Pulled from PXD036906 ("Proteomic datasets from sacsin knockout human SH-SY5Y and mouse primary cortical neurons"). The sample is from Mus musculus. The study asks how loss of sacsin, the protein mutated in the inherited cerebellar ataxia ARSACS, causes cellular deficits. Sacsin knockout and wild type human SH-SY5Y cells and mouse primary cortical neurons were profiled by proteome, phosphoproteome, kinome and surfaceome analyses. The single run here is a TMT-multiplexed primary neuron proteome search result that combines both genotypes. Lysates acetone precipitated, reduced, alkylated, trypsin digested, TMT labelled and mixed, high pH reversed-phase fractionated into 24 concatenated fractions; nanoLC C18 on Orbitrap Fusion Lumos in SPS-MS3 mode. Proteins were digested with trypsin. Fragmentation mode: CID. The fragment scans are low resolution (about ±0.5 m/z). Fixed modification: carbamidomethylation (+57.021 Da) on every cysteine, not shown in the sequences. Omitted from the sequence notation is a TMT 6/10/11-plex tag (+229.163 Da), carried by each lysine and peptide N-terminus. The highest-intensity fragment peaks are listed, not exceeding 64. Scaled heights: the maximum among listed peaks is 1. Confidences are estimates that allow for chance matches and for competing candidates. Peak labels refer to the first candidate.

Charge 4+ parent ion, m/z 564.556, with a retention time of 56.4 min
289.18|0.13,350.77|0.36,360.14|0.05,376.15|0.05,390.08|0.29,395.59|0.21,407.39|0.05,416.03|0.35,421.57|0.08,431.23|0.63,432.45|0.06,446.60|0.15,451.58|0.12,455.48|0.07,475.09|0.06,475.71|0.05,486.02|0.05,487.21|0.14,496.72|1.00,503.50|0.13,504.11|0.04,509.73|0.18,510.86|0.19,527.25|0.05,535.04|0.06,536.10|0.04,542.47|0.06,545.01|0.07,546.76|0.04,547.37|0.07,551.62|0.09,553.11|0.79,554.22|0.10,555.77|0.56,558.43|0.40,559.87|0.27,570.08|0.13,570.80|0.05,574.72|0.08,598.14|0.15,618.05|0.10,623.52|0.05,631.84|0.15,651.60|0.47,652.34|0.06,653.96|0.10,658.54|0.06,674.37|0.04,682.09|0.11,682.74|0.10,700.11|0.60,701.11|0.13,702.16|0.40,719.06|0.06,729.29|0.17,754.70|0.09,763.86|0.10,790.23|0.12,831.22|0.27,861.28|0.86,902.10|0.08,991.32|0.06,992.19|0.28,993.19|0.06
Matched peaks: 376.15 is y1 +K, 510.86 is y6++, 574.72 is y7++ +Q, 631.84 is y8++ +N, 682.74 is y9++ +T, 763.86 is y10++ +Y, 509.73 is y10+++, 527.25 is b3 +ALL, 729.29 is b5 +AM, 653.96 is b10++
Peptide: ALLAMYTNQAEQCRK
Confidence: 99%
Modifications: only the fixed ones
Chemical formula: C91[13C]8H165N25[15N]2O28S2
Bond coverage: 8 of 14
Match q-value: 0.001
Protein: Signal recognition particle subunit SRP72 (Srp72, F8VQC1)
Position in protein: 311-325